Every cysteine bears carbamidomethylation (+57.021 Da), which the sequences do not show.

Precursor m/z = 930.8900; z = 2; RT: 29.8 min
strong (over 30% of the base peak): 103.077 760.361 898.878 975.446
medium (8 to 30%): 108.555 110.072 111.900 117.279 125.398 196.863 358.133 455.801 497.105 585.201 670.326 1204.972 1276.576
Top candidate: (ac)-M(ox)EEHTEAGSAPEMGAQK
ID confidence: 60%
Not ruled out: something else (prob. 40%)
Precursor neutral mass: 1859.765 Da
Annotated peaks: 760.361 -> y7, 975.446 -> y10, 1276.576 -> y13, 585.201 -> b4, 110.072 -> H immonium

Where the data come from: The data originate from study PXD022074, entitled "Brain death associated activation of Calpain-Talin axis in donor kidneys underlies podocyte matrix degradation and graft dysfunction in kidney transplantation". This one is from Homo sapiens. Experimental condition: run type: fraction series; material: kidney cortex biopsy, pooled; fraction: gel slice 04. The enzyme used for digestion was trypsin. Spectra were acquired on Q Exactive HF.